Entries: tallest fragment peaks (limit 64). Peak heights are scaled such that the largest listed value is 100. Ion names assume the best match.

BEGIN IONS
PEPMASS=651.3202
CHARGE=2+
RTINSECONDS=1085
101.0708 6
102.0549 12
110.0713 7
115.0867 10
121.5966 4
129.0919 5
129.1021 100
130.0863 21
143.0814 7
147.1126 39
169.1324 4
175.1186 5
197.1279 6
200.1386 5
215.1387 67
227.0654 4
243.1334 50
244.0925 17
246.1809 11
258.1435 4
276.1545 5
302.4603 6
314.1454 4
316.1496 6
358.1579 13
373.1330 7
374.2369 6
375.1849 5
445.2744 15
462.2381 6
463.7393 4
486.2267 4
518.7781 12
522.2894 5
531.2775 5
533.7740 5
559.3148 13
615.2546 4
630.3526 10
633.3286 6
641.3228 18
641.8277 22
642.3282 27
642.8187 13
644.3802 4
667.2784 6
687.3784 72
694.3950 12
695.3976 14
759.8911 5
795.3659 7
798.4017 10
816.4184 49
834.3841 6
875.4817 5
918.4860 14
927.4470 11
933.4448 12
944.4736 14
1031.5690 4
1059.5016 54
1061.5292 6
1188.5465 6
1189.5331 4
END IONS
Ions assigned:
- y1 +K, 147.11
- y2 +V, 246.18
- y3 +Q, 374.24
- y4 +A, 445.27
- y5 +N, 559.31
- y6 +A, 630.35
- y7 +G, 687.38
- y8 +E, 816.42
- y9 +Q, 944.47
- y10 +D, 1059.50
- y11 +E, 1188.55
- b2 +LE, 243.13
- b3 +D, 358.16
- b4 +Q, 486.23
- b5 +E, 615.25
- y1-H2O, 129.10
- y1-NH3, 130.09
- y8-H2O, 798.40
- y9-NH3, 927.45
- y9-H2O^2, 463.74
- a2, 215.14
- int DQ, 244.09
- int NAQ, 314.15
- int EDQ, 373.13
- immonium Q, 101.07
- immonium E, 102.05
Call: LEDQEGANAQVK
Match confidence: confident
Runners-up: none
Modifications: none | Molecular formula: C53H88N16O22 | Precursor mass error: -0.0 ppm | Matched intensity: 67% | Taxon: Nasonia vitripennis | Precursor neutral mass: 1300.626 Da

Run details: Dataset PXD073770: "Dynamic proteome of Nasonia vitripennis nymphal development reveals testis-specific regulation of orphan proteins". Sample organism: Nasonia vitripennis. For digestion, trypsin was used. Instrument for these spectra: Q Exactive HF.